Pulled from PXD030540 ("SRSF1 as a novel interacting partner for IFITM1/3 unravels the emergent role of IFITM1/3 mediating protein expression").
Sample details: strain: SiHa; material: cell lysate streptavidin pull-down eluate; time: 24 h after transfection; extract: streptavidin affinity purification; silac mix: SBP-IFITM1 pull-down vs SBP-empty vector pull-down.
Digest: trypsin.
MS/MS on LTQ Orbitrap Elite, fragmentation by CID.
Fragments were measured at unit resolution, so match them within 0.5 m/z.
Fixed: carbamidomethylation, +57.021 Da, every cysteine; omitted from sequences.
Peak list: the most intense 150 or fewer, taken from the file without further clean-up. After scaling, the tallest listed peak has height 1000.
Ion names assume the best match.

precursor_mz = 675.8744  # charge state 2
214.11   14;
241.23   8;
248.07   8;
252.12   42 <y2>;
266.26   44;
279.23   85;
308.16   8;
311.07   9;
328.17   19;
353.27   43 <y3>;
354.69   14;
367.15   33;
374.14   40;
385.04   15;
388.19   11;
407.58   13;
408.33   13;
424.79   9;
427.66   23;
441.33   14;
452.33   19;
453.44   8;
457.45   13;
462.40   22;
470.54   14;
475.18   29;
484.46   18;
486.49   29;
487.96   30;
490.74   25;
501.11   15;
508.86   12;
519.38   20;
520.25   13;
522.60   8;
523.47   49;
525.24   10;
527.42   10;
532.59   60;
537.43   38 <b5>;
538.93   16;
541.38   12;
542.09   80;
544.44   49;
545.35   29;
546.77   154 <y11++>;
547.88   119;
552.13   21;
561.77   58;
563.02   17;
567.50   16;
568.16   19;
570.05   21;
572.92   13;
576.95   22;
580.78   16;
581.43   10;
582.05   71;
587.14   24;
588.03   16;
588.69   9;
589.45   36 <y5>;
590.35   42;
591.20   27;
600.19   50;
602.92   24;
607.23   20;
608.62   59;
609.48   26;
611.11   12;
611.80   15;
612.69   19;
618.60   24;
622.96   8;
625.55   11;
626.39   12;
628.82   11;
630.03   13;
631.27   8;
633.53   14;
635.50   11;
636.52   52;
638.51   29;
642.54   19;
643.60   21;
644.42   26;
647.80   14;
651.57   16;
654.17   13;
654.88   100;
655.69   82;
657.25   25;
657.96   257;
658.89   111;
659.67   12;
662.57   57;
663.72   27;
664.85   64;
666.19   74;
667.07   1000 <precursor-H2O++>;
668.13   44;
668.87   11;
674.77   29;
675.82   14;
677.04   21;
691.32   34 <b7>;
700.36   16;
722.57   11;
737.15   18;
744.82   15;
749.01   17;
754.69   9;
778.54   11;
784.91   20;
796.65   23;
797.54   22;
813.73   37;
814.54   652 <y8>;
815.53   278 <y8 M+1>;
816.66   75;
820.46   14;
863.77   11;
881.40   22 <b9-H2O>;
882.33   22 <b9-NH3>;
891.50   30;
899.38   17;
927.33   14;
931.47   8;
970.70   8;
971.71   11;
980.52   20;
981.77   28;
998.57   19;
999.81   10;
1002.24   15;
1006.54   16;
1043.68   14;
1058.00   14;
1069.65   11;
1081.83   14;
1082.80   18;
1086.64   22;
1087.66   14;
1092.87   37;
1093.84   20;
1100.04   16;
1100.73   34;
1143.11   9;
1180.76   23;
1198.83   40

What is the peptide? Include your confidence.
EESGK[+6.0201]PGAHVTVK[+6.0201]
How sure: 0.99
Could also be: n/a

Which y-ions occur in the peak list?
y2, y3, y5, y8 and y11.

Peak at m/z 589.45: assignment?
What appears at m/z 589.45 is y5, namely the last 5 residues (HVTVK), charge 1+.

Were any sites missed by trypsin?
Zero.